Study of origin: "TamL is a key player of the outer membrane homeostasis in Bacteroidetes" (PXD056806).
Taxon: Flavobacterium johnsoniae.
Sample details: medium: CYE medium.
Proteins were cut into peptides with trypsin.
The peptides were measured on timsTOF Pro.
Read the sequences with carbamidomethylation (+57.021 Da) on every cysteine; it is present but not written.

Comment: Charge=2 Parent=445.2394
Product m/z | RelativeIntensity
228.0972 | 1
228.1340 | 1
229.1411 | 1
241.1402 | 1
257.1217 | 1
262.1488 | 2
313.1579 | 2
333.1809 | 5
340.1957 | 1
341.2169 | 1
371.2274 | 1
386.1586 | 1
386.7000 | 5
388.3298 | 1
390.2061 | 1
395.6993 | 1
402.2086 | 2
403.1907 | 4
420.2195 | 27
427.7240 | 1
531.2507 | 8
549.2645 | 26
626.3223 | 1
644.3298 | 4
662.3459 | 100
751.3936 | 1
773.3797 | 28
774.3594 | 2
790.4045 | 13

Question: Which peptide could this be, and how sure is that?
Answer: VQLESASR (confidence 99%)

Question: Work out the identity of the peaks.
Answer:
y2: 262.1488
y4: 420.2195
y5: 549.2645
y6: 662.3459
y7: 790.4045
b2: 228.1340
b3: 341.2169
y4-H2O: 402.2086
y4-NH3: 403.1907
y5-H2O: 531.2507
y6-H2O: 644.3298
y7-NH3: 773.3797
y7-H2O^2+: 386.7000

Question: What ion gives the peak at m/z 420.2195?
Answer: For m/z 420.2195, the assignment is y4: the last 4 residues (SASR), charge 1+.

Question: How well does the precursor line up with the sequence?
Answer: With a calculated m/z of 445.2405, the error comes to -2.5 ppm.